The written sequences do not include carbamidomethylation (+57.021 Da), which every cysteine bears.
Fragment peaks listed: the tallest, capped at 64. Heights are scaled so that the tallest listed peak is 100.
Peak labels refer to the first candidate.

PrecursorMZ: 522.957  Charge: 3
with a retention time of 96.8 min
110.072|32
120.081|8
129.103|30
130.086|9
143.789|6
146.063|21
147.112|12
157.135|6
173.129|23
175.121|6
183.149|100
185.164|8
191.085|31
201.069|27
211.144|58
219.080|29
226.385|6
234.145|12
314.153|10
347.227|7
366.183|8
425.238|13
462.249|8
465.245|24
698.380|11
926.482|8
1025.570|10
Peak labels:
147.112  y1+ +K
234.145  y2+ +S
347.227  y3+ +L
462.249  y4+ +D
698.380  y6+ +HV
926.482  y8+ +DL
1025.570  y9+ +V
219.080  b2+ +MS
129.103  y1-H2O+
130.086  y1-NH3+
201.069  b2-H2O+
314.153  b3-H2O+
191.085  a2+
425.238  internal-PLVD
465.245  internal-VDLH
110.072  Imm-H
Best candidate: MSLPLVDLHVDLSK
How sure: 0.99
Not ruled out: none
Theoretical neutral mass: 1565.8487 Da
Matched intensity: 52%
Backbone bonds with an ion: 8 of 13
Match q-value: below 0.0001
Precursor neutral mass: 1565.849 Da

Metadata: Sample from Microbacterium sp. LEw-1055. The sample: strain: Viu22. Protease used: trypsin. MS/MS acquired on Q Exactive HF.